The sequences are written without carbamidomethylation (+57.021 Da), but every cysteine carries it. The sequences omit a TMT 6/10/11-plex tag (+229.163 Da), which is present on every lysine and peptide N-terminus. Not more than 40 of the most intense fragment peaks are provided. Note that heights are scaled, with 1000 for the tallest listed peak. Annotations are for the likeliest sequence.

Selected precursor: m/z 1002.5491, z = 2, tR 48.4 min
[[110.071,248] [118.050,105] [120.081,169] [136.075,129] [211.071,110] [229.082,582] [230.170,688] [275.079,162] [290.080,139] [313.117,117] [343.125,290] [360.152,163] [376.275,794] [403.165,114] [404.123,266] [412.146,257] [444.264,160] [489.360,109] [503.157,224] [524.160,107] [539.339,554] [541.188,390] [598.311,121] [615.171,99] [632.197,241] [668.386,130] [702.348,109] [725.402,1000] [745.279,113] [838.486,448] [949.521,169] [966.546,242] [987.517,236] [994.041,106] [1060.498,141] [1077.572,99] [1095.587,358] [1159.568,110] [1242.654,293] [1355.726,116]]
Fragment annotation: y(1) (376.275); y(2) (489.360); b(2) (444.264); b(4) (702.348); b(7) (1060.498); b(8) (1159.568); precursor-NH3²⁺ (994.041); tag ion (230.170)
Candidate peptides:
1) VDEETQEVLENLK	99%
Backbone bonds with an ion: 6 of 12
Protein's organism: Homo sapiens
Measured neutral mass: 2003.084 Da
Order not fixed by the main ion series: V1-D2, T5-E7, L9-N11

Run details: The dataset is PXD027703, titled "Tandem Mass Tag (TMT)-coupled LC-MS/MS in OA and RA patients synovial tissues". In terms of species, the sample is from Homo sapiens. Recorded for this sample: run type: fraction series; material: synovial tissue; mixed groups: rheumatoid arthritis pools and osteoarthritis pools; extract: high pH reversed-phase peptide fraction. Enzyme: trypsin. The spectra come from Q Exactive, and fragmentation was by HCD.